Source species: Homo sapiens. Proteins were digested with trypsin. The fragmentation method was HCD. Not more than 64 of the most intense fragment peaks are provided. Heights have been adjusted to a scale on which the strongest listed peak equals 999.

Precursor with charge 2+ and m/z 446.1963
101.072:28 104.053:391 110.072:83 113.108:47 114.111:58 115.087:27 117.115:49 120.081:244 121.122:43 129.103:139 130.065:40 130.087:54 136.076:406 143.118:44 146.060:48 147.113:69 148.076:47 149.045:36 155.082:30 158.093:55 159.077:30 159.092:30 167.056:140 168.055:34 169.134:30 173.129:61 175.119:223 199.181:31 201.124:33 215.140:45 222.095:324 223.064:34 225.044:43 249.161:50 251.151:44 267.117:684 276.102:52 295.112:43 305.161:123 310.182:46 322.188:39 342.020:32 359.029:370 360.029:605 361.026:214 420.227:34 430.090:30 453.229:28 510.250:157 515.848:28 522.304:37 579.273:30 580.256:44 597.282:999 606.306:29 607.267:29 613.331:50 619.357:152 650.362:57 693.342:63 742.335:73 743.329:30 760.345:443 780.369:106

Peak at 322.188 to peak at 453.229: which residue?
Spacing 131.041 -> methionine (M), residue mass 131.040.

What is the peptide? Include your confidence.
* MYSGMFR (near certain, 99%)

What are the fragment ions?
175.119 -> y1, 322.188 -> y2, 453.229 -> y3, 510.250 -> y4, 597.282 -> y5, 760.345 -> y6, 295.112 -> b2, 158.093 -> y1-NH3, 305.161 -> y2-NH3, 579.273 -> y5-H2O, 580.256 -> y5-NH3, 742.335 -> y6-H2O, 267.117 -> a2, 276.102 -> int(SGM), 104.053 -> immonium M, 120.081 -> immonium F, 136.076 -> immonium Y

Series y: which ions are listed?
y1, y2, y3, y4, y5 and y6.

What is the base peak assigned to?
m/z 597.282 represents y5, namely the last 5 residues (SGMFR), charge 1+.